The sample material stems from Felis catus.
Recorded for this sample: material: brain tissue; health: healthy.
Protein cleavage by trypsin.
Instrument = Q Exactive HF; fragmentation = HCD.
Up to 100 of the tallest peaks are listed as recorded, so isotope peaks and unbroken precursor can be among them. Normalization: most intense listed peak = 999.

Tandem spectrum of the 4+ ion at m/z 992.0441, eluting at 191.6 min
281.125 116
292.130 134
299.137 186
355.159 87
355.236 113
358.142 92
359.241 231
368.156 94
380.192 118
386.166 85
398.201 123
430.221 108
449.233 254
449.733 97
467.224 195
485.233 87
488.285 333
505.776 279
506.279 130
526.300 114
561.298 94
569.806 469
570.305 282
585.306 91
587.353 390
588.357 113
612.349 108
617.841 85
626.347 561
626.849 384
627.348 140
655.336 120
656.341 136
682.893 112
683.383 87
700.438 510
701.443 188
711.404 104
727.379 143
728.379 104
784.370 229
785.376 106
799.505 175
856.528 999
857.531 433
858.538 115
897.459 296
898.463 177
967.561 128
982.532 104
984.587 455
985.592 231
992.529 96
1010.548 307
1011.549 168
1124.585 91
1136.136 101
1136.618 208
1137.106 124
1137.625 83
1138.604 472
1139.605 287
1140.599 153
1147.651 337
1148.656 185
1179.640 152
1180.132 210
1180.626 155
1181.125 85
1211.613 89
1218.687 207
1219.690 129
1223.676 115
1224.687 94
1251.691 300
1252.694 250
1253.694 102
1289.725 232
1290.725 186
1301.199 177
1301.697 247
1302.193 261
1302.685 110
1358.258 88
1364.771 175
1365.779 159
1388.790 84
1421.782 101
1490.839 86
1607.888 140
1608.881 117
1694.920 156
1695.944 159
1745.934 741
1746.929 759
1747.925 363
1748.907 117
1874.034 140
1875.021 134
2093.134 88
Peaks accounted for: [(281.125, "int SPN-H2O"), (292.130, "int YQ"), (299.137, "int SPN"), (355.236, "int LLQ"), (358.142, "int PEM"), (359.241, "y3"), (386.166, "int SPNS"), (430.221, "b3"), (449.233, "b7²⁺"), (449.733, "b7²⁺ isotope"), (488.285, "y4"), (505.776, "b8²⁺"), (506.279, "b8²⁺ isotope"), (526.300, "int PNSVK"), (561.298, "b9-NH3²⁺"), (569.806, "b9²⁺"), (570.305, "b9²⁺ isotope"), (587.353, "y5"), (588.357, "y5 isotope"), (617.841, "b10-NH3²⁺"), (626.347, "b10²⁺"), (626.849, "b10²⁺ isotope"), (627.348, "b10²⁺ 2nd isotope"), (655.336, "b5"), (682.893, "b11²⁺"), (700.438, "y6"), (701.443, "y6 isotope"), (711.404, "b12²⁺"), (784.370, "b6"), (785.376, "b6 isotope"), (799.505, "y7"), (856.528, "y8"), (857.531, "y8 isotope"), (858.538, "y8 2nd isotope"), (897.459, "b7"), (898.463, "b7 isotope"), (967.561, "y9-NH3"), (984.587, "y9"), (985.592, "y9 isotope"), (1010.548, "b8"), (1011.549, "b8 isotope"), (1138.604, "b9"), (1139.605, "b9 isotope"), (1140.599, "b9 2nd isotope"), (1147.651, "y10"), (1148.656, "y10 isotope"), (1179.640, "y22²⁺"), (1180.132, "y22²⁺ isotope"), (1180.626, "y22²⁺ 2nd isotope"), (1181.125, "y22²⁺ 3rd isotope"), (1218.687, "y11"), (1219.690, "y11 isotope"), (1223.676, "b22²⁺"), (1251.691, "b10"), (1252.694, "b10 isotope"), (1253.694, "b10 2nd isotope"), (1289.725, "y12"), (1290.725, "y12 isotope"), (1301.199, "y25²⁺"), (1301.697, "y25²⁺ isotope"), (1302.193, "y25²⁺ 2nd isotope"), (1302.685, "y25²⁺ 3rd isotope"), (1364.771, "b11"), (1365.779, "b11 isotope"), (1388.790, "y13"), (1421.782, "b12"), (1490.839, "b13-H2O"), (1607.888, "b14"), (1608.881, "b14 isotope"), (1694.920, "b15"), (1745.934, "y16"), (1746.929, "y16 isotope"), (1747.925, "y16 2nd isotope"), (1874.034, "y17")]
Candidates, best first:
#1 SRWPQELLQLLGSVSPNSVKPEMVAAYQGVLVELAR, high, 99%
Calculated monoisotopic mass: 3964.1244 Da; From protein: Neurochondrin (NCDN, A0ABI7ZLK5); Position in protein: 708-743; Protein's organism: Felis catus; Neutral mass: 3964.147 Da